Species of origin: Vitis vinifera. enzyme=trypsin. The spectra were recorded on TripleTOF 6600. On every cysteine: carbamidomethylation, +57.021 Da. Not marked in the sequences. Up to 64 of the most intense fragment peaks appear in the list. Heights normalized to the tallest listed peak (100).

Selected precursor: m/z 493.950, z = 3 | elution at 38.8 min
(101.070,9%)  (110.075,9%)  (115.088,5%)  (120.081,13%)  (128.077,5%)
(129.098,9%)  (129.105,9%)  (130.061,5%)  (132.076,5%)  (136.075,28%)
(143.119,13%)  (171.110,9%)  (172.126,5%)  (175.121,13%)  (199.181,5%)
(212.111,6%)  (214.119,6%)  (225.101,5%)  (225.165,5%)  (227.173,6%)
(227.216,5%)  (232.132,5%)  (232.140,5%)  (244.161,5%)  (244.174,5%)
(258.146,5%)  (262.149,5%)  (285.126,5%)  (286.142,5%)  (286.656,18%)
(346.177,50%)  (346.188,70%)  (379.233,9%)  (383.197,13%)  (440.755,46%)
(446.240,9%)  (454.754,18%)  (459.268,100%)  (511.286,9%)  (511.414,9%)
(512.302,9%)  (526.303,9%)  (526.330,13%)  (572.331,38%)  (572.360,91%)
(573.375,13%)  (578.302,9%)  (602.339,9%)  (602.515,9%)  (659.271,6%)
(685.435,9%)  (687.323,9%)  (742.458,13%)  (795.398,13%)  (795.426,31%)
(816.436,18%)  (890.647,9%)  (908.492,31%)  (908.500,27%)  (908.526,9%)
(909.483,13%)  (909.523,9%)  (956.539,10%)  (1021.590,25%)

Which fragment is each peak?
  175.121 y1
  232.140 y2
  346.188 y3
  459.268 y4
  572.360 y5
  685.435 y6
  742.458 y7
  379.233 b3
  526.303 b4
  795.426 b7
  908.500 b8
  454.754 b8(2+)
  1021.590 b9
  511.286 b9(2+)
  225.165 b2-17
  446.240 b8-17(2+)
  143.119 GI-28 internal
  171.110 GI internal
  199.181 IL-28 internal
  227.173 IL internal
  286.142 DGI internal
  383.197 PDGI internal
  120.081 F immonium

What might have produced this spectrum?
{"KLHFPDGILINGR": "90%"}

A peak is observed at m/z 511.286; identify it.
m/z 511.286 = b9(2+); the first 9 residues (KLHFPDGIL), charge 2+.